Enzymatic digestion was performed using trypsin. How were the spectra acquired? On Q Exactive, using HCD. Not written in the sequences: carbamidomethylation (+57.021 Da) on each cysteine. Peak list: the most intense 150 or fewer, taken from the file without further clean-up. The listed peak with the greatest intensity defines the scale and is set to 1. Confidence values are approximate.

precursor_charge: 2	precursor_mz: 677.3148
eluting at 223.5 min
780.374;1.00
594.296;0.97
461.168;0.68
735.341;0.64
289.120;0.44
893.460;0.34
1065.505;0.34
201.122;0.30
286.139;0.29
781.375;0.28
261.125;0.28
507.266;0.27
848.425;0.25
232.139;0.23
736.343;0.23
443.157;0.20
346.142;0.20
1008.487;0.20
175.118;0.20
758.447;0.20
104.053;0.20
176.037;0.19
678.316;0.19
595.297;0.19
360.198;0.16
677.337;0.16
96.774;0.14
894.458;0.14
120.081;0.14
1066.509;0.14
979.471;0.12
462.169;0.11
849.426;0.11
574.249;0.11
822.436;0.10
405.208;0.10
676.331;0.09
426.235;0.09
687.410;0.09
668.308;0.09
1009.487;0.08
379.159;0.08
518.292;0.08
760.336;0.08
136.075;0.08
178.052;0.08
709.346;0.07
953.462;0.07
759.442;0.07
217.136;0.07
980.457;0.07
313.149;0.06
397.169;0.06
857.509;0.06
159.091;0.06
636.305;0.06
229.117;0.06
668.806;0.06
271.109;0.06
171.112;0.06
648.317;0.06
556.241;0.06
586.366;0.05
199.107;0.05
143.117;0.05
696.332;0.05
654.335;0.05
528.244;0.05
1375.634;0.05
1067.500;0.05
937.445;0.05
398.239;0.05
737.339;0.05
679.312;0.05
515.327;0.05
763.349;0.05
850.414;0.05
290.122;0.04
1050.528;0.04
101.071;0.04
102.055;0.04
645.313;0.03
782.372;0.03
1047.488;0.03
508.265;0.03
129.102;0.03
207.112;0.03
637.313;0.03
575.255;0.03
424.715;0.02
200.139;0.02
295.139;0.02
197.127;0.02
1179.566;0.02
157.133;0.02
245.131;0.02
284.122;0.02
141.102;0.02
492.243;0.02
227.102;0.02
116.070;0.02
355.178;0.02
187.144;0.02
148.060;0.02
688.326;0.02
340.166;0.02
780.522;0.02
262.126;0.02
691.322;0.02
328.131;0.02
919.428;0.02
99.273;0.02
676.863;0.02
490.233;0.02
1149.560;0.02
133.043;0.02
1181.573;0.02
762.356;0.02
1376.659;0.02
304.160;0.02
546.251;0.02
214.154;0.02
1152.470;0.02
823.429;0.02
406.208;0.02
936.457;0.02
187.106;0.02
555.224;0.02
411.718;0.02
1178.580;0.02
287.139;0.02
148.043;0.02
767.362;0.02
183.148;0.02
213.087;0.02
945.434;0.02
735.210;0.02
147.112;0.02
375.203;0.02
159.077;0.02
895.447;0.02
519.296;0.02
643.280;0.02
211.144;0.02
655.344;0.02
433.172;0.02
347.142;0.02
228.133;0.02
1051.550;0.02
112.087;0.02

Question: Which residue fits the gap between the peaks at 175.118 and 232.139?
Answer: The interval measures 57.021 and matches glycine (G), residue mass 57.021.

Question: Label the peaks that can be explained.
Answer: 175.118 y1, 232.139 y2, 360.198 y3, 507.266 y4, 594.296 y5, 780.374 y6, 893.460 y7, 1008.487 y8, 1065.505 y9, 1178.580 y10, 176.037 b1, 289.120 b2, 346.142 b3, 461.168 b4, 574.249 b5, 760.336 b6, 763.349 y6-NH3, 1047.488 y9-H2O, 271.109 b2-H2O, 328.131 b3-H2O, 397.169 b4-CH4SO, 443.157 b4-H2O, 556.241 b5-H2O, 696.332 b6-CH4SO, 148.043 a1, 261.125 a2, 433.172 a4, 645.313 p-CH4SO++, 668.308 p-H2O++, 143.117 int LG-CO, 171.112 int LG, 201.122 int DL-CO, 229.117 int DL, 286.139 int LGD, 101.071 imm. Q, 104.053 imm. M, 112.087 imm. R-NH3, 120.081 imm. F, 159.091 imm. W, 262.126 a2 isotope, 290.122 b2 isotope, 347.142 b3 isotope, 462.169 b4 isotope, 508.265 y4 isotope, 575.255 b5 isotope, 595.297 y5 isotope, 668.806 p-H2O++ isotope, 781.375 y6 isotope, 782.372 y6 2nd isotope, 894.458 y7 isotope, 1009.487 y8 isotope, 1066.509 y9 isotope

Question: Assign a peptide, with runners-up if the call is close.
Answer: (+27.99)-M(+15.99)LGDLWSFQGR
Certainty: strong, 85%

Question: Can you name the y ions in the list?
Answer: y1, y2, y3, y4, y5, y6, y7, y8, y9 and y10.

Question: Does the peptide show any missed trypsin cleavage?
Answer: There are none.

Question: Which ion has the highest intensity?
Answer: Peak at m/z 780.374, assigned y6: the last 6 residues (WSFQGR), charge 1+.

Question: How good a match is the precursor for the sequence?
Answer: The error is -2.4 ppm relative to the theoretical m/z of 677.3164.